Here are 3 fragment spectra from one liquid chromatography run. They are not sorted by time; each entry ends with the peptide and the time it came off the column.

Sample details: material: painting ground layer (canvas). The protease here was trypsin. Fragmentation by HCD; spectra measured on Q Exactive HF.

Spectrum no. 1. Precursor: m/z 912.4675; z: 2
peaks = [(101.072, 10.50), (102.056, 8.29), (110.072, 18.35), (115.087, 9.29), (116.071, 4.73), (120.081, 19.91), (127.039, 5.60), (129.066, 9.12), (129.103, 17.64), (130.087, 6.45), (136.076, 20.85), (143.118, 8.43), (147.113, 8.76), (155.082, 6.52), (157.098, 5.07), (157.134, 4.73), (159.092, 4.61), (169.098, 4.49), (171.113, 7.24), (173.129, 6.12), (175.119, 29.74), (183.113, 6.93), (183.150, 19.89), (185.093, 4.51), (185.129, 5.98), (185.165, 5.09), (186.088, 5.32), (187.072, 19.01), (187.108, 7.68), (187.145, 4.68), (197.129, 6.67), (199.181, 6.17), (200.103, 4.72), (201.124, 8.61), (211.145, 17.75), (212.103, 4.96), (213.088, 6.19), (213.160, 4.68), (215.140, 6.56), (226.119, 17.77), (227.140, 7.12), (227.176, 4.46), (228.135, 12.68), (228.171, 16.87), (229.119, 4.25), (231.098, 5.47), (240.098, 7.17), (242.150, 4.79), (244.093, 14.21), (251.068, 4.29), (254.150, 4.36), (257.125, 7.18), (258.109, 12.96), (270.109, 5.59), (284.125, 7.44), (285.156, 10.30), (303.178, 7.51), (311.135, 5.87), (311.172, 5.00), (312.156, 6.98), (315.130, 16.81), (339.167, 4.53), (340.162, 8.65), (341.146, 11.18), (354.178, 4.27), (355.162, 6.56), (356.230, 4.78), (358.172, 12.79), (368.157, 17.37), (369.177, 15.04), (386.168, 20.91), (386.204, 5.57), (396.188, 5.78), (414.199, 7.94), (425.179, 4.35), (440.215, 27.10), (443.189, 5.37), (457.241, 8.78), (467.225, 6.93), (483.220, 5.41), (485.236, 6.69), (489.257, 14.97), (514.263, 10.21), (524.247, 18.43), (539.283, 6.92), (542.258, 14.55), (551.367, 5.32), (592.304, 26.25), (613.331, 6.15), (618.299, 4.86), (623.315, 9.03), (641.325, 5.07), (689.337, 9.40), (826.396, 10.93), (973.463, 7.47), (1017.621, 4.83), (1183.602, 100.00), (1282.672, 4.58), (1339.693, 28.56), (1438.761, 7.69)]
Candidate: AGEGAVGVPLFHAQ(deam)WGAR [99%]
Interpreted peaks:
ion	m/z
a2	101.07
imm(E)	102.06
imm(H)	110.07
imm(F)	120.08
b2	129.07
internal VG-CO	129.10
internal AV-CO	143.12
internal VG	157.10
imm(W)	159.09
internal AV	171.11
y1	175.12
internal PL-CO	183.15
internal GE	187.07
internal VP	197.13
internal PL	211.15
internal GAV	228.14
b3-H2O	240.10
internal GEG	244.09
internal GVP	254.15
b3	258.11
internal GAVG	285.16
y3	303.18
b4	315.13
a5	358.17
b5-H2O	368.16
b5	386.17
a6	457.24
b6-H2O	467.23
b6	485.24
y4	489.26
a7	514.26
b7-H2O	524.25
b7	542.26
y10++	592.30
a8	613.33
y5	618.30
b8-H2O	623.32
b8	641.33
y6	689.34
y7	826.40
y8	973.46
y10	1183.60
y11	1282.67
y12	1339.69
y13	1438.76
Retention time: 43.7 min

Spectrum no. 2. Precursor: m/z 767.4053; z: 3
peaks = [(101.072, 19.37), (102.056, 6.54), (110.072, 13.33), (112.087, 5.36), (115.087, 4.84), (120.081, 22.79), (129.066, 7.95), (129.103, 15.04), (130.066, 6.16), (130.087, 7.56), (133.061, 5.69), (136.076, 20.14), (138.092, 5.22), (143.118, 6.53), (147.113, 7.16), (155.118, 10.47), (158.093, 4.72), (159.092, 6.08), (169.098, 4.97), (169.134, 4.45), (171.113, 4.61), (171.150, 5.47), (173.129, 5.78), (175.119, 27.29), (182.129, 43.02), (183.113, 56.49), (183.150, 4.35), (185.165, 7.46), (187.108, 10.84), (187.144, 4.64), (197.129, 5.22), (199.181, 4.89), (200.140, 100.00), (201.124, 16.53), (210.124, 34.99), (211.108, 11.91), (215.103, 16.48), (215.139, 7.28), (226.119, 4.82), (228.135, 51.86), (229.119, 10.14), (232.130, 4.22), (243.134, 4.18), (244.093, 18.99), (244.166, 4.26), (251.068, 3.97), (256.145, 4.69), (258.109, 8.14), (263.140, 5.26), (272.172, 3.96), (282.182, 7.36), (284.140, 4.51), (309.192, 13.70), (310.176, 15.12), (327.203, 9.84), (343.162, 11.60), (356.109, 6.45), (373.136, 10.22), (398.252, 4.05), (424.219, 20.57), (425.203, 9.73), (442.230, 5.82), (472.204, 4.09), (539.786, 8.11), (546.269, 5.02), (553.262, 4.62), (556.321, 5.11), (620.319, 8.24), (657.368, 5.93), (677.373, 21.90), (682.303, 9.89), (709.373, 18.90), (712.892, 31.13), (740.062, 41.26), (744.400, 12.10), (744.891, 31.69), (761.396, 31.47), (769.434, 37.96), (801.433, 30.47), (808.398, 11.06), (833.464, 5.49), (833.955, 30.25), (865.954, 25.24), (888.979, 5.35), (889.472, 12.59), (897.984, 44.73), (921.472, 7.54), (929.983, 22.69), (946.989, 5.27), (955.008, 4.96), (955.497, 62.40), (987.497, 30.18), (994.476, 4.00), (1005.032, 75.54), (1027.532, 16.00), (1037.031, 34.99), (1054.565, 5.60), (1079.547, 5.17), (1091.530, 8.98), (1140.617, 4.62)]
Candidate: QVVDQQ(deam)LAGRLPWSTGLQM(ox)R [95%]
Interpreted peaks:
ion	m/z
a1	101.07
imm(R-NH3)	112.09
internal AG	129.07
internal GL-CO	143.12
y1-NH3	158.09
imm(W)	159.09
internal GL	171.11
y1	175.12
internal VD-CO	187.11
a2	200.14
b2-H2O	210.12
b2-NH3	211.11
internal VD	215.10
internal Q(deam)L-CO	215.14
b2	228.14
internal Q(deam)L	243.13
internal DQ	244.09
internal PW-CO	256.15
internal QQ(deam)	258.11
internal PW	284.14
b3-H2O	309.19
b3-NH3	310.18
b3	327.20
internal VDQ	343.16
internal DQQ(deam)	373.14
internal LAGR	398.25
b4-H2O	424.22
b4-NH3	425.20
b4	442.23
internal VDQQ(deam)	472.20
b10-H2O++	539.79
y9++	546.27
b5-NH3	553.26
y5-CH4SO	556.32
y5	620.32
y6-CH4SO	657.37
y12-CH4SO++	677.37
b6-NH3	682.30
y12++	709.37
y13-CH4SO++	712.89
y7-CH4SO	744.40
y13++	744.89
precursor-H2O+++	761.40
y14-CH4SO++	769.43
y14++	801.43
y7	808.40
y15-CH4SO++	833.96
y15++	865.95
y16-CH4SO++	897.98
y16-NH3++	921.47
y16++	929.98
y17-CH4SO++	955.50
y17++	987.50
y8	994.48
y18-CH4SO++	1005.03
y9-CH4SO	1027.53
y18++	1037.03
b10-NH3	1079.55
y9	1091.53
y10-CH4SO	1140.62
Retention time: 44.3 min

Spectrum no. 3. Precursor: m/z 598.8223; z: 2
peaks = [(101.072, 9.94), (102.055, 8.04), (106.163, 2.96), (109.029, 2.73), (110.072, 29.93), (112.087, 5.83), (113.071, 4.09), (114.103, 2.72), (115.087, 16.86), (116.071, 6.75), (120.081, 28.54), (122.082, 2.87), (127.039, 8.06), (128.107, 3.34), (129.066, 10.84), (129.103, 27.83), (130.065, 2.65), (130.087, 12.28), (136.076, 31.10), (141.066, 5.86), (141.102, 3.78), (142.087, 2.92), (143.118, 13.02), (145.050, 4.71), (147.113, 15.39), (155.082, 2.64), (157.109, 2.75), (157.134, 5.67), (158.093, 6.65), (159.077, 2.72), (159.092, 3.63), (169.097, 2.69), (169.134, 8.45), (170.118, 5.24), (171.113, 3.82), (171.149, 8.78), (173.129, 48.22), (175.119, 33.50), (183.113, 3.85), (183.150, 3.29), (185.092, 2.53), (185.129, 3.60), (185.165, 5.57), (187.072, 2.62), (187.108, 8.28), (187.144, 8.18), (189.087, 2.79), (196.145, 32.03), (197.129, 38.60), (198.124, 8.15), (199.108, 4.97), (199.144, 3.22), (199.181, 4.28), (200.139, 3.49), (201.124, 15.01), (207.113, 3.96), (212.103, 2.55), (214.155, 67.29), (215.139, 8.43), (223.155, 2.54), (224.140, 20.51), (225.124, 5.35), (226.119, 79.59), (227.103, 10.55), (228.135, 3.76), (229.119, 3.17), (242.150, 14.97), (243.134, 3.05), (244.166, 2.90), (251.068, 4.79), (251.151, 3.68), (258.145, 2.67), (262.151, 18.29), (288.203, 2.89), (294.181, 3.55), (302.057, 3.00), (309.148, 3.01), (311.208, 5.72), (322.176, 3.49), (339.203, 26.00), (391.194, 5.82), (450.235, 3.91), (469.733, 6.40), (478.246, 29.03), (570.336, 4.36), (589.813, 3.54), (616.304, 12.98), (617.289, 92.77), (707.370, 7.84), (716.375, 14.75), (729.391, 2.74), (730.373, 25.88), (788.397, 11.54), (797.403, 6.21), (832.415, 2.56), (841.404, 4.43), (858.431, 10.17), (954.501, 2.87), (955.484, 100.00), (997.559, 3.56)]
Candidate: QLPQIPEQ(deam)SR [99%]
Interpreted peaks:
ion	m/z
a1	101.07
imm(E)	102.06
imm(R-NH3)	112.09
y1-H2O	157.11
y1-NH3	158.09
y1	175.12
internal PQ-CO	198.12
internal PE-CO	199.11
a2	214.16
b2-H2O	224.14
b2-NH3	225.12
internal PQ	226.12
internal PE	227.10
b2	242.15
y2	262.15
y5++	309.15
a3	311.21
b3-NH3	322.18
b3	339.20
y3	391.19
b4-NH3	450.24
y8-NH3++	469.73
y8++	478.25
precursor-H2O++	589.81
y5	617.29
y6	730.37
y7-NH3	841.40
y7	858.43
y8	955.48
Retention time: 28.9 min